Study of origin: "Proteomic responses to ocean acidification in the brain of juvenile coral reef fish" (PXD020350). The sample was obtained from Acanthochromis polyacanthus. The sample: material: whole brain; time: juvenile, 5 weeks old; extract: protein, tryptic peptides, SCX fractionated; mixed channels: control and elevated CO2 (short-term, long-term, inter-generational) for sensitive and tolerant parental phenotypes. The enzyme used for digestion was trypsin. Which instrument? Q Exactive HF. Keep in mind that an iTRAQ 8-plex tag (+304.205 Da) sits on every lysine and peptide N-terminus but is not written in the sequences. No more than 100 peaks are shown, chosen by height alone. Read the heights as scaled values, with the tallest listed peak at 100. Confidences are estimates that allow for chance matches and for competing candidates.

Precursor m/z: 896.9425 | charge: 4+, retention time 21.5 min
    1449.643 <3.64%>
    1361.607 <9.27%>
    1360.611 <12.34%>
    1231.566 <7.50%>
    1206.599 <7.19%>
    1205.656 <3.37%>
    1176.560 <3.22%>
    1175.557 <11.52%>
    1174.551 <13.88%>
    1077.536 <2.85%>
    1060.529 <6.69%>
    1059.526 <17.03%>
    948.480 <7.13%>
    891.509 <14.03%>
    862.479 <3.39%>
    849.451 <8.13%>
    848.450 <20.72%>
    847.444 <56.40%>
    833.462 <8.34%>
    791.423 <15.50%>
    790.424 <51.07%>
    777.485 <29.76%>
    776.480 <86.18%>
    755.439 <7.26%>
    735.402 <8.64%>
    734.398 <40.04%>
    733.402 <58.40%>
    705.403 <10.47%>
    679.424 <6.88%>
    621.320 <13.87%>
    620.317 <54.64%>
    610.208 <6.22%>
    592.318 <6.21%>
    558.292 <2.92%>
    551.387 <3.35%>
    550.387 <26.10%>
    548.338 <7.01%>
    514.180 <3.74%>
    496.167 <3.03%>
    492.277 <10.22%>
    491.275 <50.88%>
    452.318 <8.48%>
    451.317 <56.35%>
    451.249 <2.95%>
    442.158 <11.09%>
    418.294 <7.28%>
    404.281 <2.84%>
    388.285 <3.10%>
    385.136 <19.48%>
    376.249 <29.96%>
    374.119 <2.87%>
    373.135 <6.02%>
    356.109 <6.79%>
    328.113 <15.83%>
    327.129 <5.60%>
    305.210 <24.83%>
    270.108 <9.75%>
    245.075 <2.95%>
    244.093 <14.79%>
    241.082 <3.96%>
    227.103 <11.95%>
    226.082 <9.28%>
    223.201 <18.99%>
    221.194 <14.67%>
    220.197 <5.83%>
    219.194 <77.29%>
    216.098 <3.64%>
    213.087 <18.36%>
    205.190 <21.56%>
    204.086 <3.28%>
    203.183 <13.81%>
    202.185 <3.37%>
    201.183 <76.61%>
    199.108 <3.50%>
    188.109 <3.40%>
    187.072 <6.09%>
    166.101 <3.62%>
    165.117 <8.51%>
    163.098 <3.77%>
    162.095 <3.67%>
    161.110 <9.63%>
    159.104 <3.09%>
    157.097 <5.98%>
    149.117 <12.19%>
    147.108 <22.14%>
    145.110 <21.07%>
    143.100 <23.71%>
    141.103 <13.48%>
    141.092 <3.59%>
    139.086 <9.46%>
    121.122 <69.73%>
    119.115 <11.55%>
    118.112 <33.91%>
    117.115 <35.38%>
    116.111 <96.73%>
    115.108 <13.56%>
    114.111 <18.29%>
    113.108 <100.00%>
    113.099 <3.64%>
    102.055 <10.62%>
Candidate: ADELGGPDDGENEEEDVGEKDPEVK (very high)
PTMs: only the fixed ones
Formula: C129[13C]21H238N37[15N]3O60
Theoretical neutral mass: 3583.7418 Da
Intensity explained: 74%
Backbone bonds with an ion: 17 of 24
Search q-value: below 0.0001
Protein match: protein disulfide-isomerase (A0A3Q1E9F7)
Residues: 427-451
Measured neutral mass: 3583.741 Da
Fragment matches: y1 (451.317); y2 (550.387); y3 (679.424); y4 (776.480); y5 (891.509); y8²⁺ (755.439); y10²⁺ (862.479); b1 (376.249); b2 (491.275); b3 (620.317); b4 (733.402); b5 (790.424); b6 (847.444); b8 (1059.526); b9 (1174.551); b10 (1231.566); b11 (1360.611); a3 (592.318); a4 (705.403); int(VG) (157.097); int(GE) (187.072); int(PE-CO) (199.108); int(PD) (213.087); int(EN-CO) (216.098); int(EN-H2O) (226.082); int(PE) (227.103); int(EN) (244.093); int(DE) (245.075); int(GPD) (270.108); int(GGPD) (327.129); int(PDD) (328.113); int(EED-H2O) (356.109); int(ENE) (373.135); int(EED) (374.119); int(GPDD) (385.136); int(PDDGE) (514.180); int(GEKD) (734.398); immonium E (102.055); cleaved tag (305.210); reporter ion (113.108); reporter ion (114.111); reporter ion (115.108); reporter ion (116.111); reporter ion (117.115); reporter ion (118.112); reporter ion (119.115); reporter ion (121.122); y1 M+1 (452.318); b2 M+1 (492.277); y2 M+1 (551.387); b3 M+1 (621.320); int(GEKD) M+1 (735.402); y4 M+1 (777.485); b5 M+1 (791.423); b6 M+1 (848.450); b6 M+2 (849.451); b8 M+1 (1060.529); b9 M+1 (1175.557); b9 M+2 (1176.560); b11 M+1 (1361.607)